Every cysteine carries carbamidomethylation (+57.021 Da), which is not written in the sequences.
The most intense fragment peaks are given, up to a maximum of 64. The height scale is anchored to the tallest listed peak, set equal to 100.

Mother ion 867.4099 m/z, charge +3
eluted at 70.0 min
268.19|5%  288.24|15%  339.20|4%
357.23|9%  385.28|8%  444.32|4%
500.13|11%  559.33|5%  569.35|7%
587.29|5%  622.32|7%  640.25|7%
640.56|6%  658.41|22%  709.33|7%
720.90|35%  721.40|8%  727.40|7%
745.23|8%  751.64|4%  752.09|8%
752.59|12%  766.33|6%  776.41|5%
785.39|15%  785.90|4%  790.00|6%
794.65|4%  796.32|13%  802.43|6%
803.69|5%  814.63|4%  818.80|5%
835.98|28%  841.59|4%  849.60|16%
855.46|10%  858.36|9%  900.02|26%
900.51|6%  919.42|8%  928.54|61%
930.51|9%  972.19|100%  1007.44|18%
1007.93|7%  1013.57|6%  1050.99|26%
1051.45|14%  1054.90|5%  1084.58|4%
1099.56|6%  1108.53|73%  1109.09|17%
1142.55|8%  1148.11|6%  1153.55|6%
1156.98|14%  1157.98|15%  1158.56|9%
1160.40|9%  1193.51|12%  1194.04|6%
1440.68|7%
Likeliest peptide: LTAVDSASGGATEPCVTHDASVADIR
Certainty: high, 99%
Next best: none close
PTMs: only the fixed ones
Chemical formula: C106H174N32O42S
Calculated monoisotopic mass: 2599.2184 Da
Error: -4.0 ppm
Share of listed intensity explained: 71%
Bonds covered: 14 of 25
Order not fixed by the main ion series: L1-T2, G10-A11, P14-C15, T17-D24, I25-R26
Fragment assignments: b3-H2O 268.19 | y2 288.24 | a4 357.23 | b4 385.28 | a6 559.33 | b6-H2O 569.35 | b6 587.29 | b7 658.41 | b15++ 709.33 | y13++ 720.90 | b8-H2O 727.40 | y14-H2O++ 776.41 | y14++ 785.39 | y24+++ 796.32 | b9 802.43 | y15++ 835.98 | y17++ 900.02 | y18-H2O++ 919.42 | y18++ 928.54 | b11 930.51 | y19++ 972.19 | y20++ 1007.44 | b12-H2O 1013.57 | y21++ 1050.99 | y10 1084.58 | y22++ 1108.53 | b13-H2O 1142.55 | b24-H2O++ 1148.11 | b24++ 1156.98 | y23++ 1157.98 | y24++ 1193.51 | y13 1440.68

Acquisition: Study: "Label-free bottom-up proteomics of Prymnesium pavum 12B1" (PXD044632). The sample was sourced from Prymnesium parvum. Sample conditions: strain: 12B1; material: lyophilized cell pellet; extract: tryptic peptides (urea/SDS lysate). The proteins underwent trypsin digestion. Instrument and fragmentation method: Orbitrap Fusion, CID. Low-resolution MS/MS; allow 0.5 m/z on fragment masses.